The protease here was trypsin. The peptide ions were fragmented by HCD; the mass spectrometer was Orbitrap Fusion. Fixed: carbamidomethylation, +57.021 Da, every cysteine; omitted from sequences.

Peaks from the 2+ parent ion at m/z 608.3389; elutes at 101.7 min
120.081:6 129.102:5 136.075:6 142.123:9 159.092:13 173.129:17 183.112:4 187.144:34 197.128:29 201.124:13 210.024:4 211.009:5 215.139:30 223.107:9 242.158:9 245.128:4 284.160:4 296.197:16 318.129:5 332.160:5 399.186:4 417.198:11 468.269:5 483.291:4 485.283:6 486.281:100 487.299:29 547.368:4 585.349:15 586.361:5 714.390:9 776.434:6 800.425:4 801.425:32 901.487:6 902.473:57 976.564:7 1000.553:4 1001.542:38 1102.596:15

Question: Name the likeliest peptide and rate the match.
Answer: ITVTSEVPFSK[+8.0142] (confidence 0.99)

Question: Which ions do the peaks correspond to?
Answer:
242.158 y2
486.281 y4
585.349 y5
714.390 y6
801.425 y7
902.473 y8
1001.542 y9
1102.596 y10
215.139 b2
468.269 y4-H2O
197.128 b2-H2O
296.197 b3-H2O
187.144 a2
173.129 int(TV-CO)
183.112 int(TV-H2O)
201.124 int(TV)
245.128 int(PF)
318.129 int(TSE)
332.160 int(PFS)
417.198 int(VTSE)
120.081 imm(F)

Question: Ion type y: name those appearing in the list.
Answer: y2, y4, y5, y6, y7, y8, y9 and y10.

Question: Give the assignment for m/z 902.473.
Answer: m/z 902.473 is labelled y8, which refers to the last 8 residues (TSEVPFSK), charge 1+.

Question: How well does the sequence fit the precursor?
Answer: The expected m/z is 608.3392, making the error -0.5 ppm.

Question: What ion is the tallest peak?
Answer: Identity of m/z 486.281: y4 - the last 4 residues (PFSK), charge 1+.